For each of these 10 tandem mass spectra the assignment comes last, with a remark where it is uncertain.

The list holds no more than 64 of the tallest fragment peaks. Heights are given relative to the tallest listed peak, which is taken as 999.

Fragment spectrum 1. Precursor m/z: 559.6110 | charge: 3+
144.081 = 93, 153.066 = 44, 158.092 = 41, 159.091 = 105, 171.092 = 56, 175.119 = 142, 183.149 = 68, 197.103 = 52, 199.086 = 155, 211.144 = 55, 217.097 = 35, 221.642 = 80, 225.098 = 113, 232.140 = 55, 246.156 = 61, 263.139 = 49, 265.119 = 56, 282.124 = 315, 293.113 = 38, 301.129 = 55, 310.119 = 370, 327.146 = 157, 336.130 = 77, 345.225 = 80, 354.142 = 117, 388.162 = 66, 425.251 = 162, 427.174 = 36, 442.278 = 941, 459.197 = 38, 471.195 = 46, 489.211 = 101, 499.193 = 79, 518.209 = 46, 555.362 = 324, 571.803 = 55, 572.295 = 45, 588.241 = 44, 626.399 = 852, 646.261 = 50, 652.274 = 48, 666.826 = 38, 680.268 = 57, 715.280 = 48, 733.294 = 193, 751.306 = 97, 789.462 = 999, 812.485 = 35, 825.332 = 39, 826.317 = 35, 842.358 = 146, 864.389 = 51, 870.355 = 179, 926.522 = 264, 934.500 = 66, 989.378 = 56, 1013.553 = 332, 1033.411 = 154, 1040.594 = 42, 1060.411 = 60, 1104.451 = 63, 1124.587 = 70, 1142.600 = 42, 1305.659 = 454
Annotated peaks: 175.12 = y1 +R | 232.14 = y2 +G | 345.23 = y3 +L | 442.28 = y4 +P | 221.64 = y4++ | 555.36 = y5 +L | 626.40 = y6 +A | 789.46 = y7 +Y | 926.52 = y8 +H | 1013.55 = y9 +S | 1142.60 = y10 +E | 571.80 = y10++ | 1305.66 = y11 +Y | 751.31 = b5 | 425.25 = y4-NH3 | 1124.59 = y10-H2O | 518.21 = b3-NH3 | 646.26 = b4-H2O | 733.29 = b5-H2O | 870.36 = b6-H2O | 1033.41 = b7-H2O | 1104.45 = b8-H2O | 158.09 = a1 | 183.15 = int LP-CO | 197.10 = int SH-CO | 211.14 = int LP | 225.10 = int SH | 265.12 = int YE-CO | 293.11 = int YE | 301.13 = int HY | 336.13 = int ESH-H2O | 354.14 = int ESH | 388.16 = int SHY | 459.20 = int SHYA | 159.09 = W immonium
Possible sequences:
- [+57.0215]-QWYESHYALPLGR - moderate, 70%

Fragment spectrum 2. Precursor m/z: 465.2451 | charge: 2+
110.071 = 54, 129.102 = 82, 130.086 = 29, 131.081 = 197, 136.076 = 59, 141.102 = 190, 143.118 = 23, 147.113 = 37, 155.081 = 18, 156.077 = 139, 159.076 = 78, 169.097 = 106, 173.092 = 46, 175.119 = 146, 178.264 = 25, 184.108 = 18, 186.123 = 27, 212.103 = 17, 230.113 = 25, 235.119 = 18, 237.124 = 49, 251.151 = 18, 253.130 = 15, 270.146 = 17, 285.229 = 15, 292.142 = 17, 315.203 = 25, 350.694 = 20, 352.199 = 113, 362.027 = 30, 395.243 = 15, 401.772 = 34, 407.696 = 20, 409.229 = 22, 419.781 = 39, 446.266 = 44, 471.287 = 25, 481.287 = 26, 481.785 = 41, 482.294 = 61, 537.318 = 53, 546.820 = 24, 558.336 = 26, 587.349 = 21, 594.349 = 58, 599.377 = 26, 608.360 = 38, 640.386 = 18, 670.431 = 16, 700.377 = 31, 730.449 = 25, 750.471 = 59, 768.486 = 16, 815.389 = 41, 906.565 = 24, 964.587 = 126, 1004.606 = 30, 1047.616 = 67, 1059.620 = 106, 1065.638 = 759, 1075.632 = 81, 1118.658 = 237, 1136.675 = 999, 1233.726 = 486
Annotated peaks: 156.08 = y1 +H | 352.20 = y3 +PV | 537.32 = y5 +GK | 700.38 = y6 +Y | 350.69 = y6++ | 230.11 = b3 +GAT | 212.10 = b3-H2O | 110.07 = H immonium | 136.08 = Y immonium
Possible sequences:
- GATYGKPVH - low, 50%

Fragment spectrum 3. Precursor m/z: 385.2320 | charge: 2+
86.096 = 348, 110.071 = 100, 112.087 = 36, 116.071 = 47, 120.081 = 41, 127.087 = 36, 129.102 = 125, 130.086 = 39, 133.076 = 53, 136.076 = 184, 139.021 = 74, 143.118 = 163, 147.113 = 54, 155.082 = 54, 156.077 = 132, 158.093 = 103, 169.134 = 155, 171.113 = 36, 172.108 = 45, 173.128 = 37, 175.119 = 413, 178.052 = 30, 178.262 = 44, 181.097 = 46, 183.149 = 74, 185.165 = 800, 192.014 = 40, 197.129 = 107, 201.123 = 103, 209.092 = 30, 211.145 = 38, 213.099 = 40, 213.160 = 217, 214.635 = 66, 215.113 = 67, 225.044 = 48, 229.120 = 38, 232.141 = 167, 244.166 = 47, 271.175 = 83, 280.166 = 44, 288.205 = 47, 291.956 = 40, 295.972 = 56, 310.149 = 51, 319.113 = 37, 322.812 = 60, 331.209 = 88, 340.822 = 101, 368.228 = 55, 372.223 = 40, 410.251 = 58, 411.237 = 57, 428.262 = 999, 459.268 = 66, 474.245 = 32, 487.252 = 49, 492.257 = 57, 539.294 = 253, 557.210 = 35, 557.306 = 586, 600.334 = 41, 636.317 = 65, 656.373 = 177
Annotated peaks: 175.12 = y1 +R | 232.14 = y2 +G | 331.21 = y3 +V | 428.26 = y4 +P | 214.64 = y4++ | 557.31 = y5 +E | 656.37 = y6 +V | 213.16 = b2 +LV | 158.09 = y1-NH3 | 215.11 = y2-NH3 | 410.25 = y4-H2O | 411.24 = y4-NH3 | 539.29 = y5-H2O | 185.17 = a2 | 169.13 = int PV-CO | 197.13 = int PV | 201.12 = int VE-CO | 229.12 = int VE | 86.10 = L/I immonium | 112.09 = R-NH3 immonium
Possible sequences:
- LVEPVGR - very high, 99%

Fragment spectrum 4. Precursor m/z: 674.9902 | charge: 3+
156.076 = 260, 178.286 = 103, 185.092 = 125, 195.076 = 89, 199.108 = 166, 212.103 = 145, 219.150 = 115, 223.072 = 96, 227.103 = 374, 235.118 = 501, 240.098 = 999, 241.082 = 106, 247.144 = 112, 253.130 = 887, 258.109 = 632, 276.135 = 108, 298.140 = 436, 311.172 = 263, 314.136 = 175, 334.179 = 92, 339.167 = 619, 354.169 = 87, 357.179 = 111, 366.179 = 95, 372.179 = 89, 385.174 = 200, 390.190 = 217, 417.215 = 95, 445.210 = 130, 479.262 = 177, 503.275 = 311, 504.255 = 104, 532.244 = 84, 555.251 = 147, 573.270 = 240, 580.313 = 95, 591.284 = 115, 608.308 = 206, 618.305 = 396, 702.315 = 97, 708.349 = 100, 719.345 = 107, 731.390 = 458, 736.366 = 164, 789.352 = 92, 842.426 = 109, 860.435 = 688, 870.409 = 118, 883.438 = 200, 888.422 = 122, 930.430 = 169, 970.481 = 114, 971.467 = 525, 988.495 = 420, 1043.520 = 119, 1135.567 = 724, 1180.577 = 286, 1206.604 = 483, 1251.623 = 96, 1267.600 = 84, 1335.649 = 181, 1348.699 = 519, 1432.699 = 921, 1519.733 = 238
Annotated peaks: 156.08 = y1 +H | 253.13 = y2 +P | 390.19 = y3 +H | 503.28 = y4 +L | 618.31 = y5 +D | 731.39 = y6 +L | 860.44 = y7 +E | 988.50 = y8 +Q | 1135.57 = y9 +F | 1206.60 = y10 +A | 1335.65 = y11 +E | 1432.70 = y12 +P | 1519.73 = y13 +S | 883.44 = y15++ +VF | 258.11 = b2 +EQ | 357.18 = b3 +V | 504.26 = b4 +F | 591.28 = b5 +S | 888.42 = b8 +PEA | 372.18 = y3-H2O | 842.43 = y7-H2O | 970.48 = y8-H2O | 971.47 = y8-NH3 | 708.35 = y12-NH3++ | 240.10 = b2-H2O | 241.08 = b2-NH3 | 339.17 = b3-H2O | 573.27 = b5-H2O | 870.41 = b8-H2O | 199.11 = int PE-CO | 219.15 = int VF-CO | 227.10 = int PE | 247.14 = int VF | 276.14 = int FQ | 298.14 = int PEA | 314.14 = int SPE | 334.18 = int VFS | 366.18 = int DLH | 385.17 = int SPEA | 445.21 = int PEAF | 479.26 = int LDLH | 702.32 = int PEAFQE
Possible sequences:
- EQVFSPEAFQELDLHPH - very high, 99%

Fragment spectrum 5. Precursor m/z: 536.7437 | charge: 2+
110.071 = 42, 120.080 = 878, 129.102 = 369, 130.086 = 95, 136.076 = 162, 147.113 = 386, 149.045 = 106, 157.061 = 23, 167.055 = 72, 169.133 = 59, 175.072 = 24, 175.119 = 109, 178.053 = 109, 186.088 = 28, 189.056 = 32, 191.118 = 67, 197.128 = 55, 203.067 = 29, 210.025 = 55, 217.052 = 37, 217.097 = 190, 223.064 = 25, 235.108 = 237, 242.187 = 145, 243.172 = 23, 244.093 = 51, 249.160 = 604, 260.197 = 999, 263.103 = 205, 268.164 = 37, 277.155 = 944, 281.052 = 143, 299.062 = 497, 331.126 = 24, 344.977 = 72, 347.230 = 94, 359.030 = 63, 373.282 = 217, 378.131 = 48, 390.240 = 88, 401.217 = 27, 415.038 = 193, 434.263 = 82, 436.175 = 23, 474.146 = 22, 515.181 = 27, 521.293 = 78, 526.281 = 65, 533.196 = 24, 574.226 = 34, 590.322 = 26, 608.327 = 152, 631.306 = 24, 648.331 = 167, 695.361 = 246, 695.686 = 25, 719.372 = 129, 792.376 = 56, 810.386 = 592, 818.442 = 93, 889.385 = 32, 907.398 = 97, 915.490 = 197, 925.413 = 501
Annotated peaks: 147.11 = y1 +K | 260.20 = y2 +L | 347.23 = y3 +S | 434.26 = y4 +S | 521.29 = y5 +S | 608.33 = y6 +S | 695.36 = y7 +S | 810.39 = y8 +D | 925.41 = y9 +D | 263.10 = b2 +FD | 378.13 = b3 +D | 129.10 = y1-H2O | 130.09 = y1-NH3 | 242.19 = y2-H2O | 243.17 = y2-NH3 | 590.32 = y6-H2O | 792.38 = y8-H2O | 907.40 = y9-H2O | 235.11 = a2 | 157.06 = int SS-H2O | 175.07 = int SS | 203.07 = int DS | 120.08 = F immonium
Possible sequences:
- FDDSSSSSLK - very high, 99%

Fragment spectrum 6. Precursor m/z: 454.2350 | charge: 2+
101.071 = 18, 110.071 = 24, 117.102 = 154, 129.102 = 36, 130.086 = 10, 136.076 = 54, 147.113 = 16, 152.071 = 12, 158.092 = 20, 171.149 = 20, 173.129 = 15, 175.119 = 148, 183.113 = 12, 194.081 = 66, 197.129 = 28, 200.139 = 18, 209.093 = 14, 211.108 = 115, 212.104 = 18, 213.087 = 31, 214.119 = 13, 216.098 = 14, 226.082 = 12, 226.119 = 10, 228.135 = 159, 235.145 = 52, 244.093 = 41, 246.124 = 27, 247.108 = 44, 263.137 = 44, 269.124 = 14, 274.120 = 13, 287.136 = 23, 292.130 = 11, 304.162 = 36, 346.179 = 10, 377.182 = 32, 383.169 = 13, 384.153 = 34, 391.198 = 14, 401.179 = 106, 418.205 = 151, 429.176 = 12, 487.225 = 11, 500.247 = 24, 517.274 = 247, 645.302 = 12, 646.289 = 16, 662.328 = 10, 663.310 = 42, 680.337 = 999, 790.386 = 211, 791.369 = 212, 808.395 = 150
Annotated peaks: 175.12 = y1 +R | 304.16 = y2 +E | 418.21 = y3 +N | 517.27 = y4 +V | 680.34 = y5 +Y | 808.40 = y6 +Q | 228.14 = b2 +VQ | 391.20 = b3 +Y | 158.09 = y1-NH3 | 287.14 = y2-NH3 | 401.18 = y3-NH3 | 500.25 = y4-NH3 | 662.33 = y5-H2O | 663.31 = y5-NH3 | 790.39 = y6-H2O | 791.37 = y6-NH3 | 211.11 = b2-NH3 | 200.14 = a2 | 214.12 = int VN | 216.10 = int NE-CO | 226.08 = int NE-H2O | 244.09 = int NE | 292.13 = int QY | 377.18 = int YVN | 101.07 = Q immonium | 136.08 = Y immonium
Possible sequences:
- VQYVNER - very high, 99%

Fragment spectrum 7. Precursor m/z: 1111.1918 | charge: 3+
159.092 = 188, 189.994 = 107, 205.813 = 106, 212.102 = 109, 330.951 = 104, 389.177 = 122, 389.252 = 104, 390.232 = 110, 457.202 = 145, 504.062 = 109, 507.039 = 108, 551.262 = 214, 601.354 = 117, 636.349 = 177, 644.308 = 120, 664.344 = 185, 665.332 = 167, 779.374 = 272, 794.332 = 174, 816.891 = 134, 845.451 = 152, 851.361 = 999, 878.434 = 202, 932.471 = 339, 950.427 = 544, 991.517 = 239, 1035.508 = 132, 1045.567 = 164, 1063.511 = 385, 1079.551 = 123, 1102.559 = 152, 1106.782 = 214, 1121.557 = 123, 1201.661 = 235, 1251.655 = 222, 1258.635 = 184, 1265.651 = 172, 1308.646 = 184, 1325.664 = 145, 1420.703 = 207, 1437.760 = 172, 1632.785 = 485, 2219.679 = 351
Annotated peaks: 390.23 = y4 | 794.33 = y7 +C[+57.0215]ED | 851.36 = y8 +G | 950.43 = y9 +V | 1063.51 = y10 +L | 1632.79 = y16 | 816.89 = y16++ | 1035.51 = b10 | 1308.65 = b12 +WS | 644.31 = y12-NH3++ | 212.10 = int GGP | 457.20 = int PSGSQ | 159.09 = W immonium
Possible sequences:
- YTLDAFGGPIWSMTASPSGSQLLVGC[+57.0215]EDGSVK at M+1 - high, 90%

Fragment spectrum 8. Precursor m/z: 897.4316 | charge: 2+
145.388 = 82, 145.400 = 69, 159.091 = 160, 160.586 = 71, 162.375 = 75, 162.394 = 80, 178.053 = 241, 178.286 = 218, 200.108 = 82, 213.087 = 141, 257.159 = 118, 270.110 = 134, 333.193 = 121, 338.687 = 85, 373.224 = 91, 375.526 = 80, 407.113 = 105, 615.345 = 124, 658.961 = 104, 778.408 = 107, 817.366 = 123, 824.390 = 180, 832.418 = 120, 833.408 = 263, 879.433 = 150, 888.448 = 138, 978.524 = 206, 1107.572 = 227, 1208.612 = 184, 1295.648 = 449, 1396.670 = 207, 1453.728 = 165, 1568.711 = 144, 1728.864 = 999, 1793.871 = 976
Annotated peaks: 373.22 = y3 +TPR | 615.35 = y5 +EI | 778.41 = y6 +Y | 978.52 = y8 +IS | 1107.57 = y9 +E | 1208.61 = y10 +T | 1295.65 = y11 +S | 1396.67 = y12 +T | 1453.73 = y13 +G | 833.41 = y15++ +PD | 824.39 = y15-H2O++ | 270.11 = int PDG
Possible sequences:
- GAPDGTSTEISYEITPR - very high, 99%

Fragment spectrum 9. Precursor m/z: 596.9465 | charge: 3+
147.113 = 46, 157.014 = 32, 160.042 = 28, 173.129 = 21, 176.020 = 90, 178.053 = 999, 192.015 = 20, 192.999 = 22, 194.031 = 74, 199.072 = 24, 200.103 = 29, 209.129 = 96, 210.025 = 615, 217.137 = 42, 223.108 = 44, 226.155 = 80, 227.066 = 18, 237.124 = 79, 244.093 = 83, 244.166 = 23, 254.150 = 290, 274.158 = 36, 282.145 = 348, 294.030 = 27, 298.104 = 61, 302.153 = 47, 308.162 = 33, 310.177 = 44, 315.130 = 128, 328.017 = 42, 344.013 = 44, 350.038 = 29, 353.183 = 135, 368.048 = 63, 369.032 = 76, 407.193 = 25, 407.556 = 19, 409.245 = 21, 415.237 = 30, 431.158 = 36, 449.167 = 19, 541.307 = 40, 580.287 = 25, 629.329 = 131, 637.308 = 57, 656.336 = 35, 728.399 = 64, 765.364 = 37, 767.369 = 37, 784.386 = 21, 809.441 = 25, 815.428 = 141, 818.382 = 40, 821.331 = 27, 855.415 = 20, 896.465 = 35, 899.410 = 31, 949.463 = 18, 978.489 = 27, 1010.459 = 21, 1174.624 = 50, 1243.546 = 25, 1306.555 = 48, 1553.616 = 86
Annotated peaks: 147.11 = y1 +K | 541.31 = y5 | 656.34 = y6 +D | 784.39 = y7 +Q | 899.41 = y8 +D | 1243.55 = y11 +TDQ | 302.15 = b2 +[+57.0215]-IM | 415.24 = b3 +I | 767.37 = y7-NH3 | 1010.46 = y9-NH3 | 274.16 = a2
Possible sequences:
- [+57.0215]-IMIMTDQDQDGSHIK - low, 40%

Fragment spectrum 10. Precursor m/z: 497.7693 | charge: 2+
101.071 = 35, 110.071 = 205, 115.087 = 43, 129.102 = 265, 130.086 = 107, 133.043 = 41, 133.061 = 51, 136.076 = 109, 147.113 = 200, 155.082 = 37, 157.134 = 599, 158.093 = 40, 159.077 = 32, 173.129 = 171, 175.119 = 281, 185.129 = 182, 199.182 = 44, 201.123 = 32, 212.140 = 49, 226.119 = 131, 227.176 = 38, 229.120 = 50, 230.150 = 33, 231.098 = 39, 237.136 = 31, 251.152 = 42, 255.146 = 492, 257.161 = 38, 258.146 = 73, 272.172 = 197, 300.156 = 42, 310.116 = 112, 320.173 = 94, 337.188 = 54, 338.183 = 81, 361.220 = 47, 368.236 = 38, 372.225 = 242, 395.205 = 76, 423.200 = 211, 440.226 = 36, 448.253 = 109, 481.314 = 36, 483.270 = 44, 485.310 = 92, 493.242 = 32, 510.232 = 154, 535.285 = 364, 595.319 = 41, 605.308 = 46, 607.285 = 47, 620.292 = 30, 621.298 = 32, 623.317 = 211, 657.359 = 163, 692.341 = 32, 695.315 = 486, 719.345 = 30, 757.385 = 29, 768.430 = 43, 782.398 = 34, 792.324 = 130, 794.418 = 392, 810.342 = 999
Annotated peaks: 147.11 = y1 +K | 372.23 = y3 +PQ | 485.31 = y4 +I | 657.36 = y6 +GD | 794.42 = y7 +H | 201.12 = b2 +SL | 338.18 = b3 +H | 395.21 = b4 +G | 510.23 = b5 +D | 623.32 = b6 +I | 129.10 = y1-H2O | 130.09 = y1-NH3 | 257.16 = y2-H2O | 258.15 = y2-NH3 | 320.17 = b3-H2O | 605.31 = b6-H2O | 173.13 = a2 | 595.32 = a6 | 310.12 = int HGD | 423.20 = int LHGD | 101.07 = Q immonium | 110.07 = H immonium
Possible sequences:
- SLHGDIPQK - very high, 99%

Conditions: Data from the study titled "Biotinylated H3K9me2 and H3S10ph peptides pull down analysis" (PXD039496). The sample derives from Mus musculus. Digest: trypsin. What were the spectra measured on? Orbitrap Fusion Lumos. These are deconvoluted peaks, so an ion of higher charge, the precursor included, can appear at its 1+ m/z.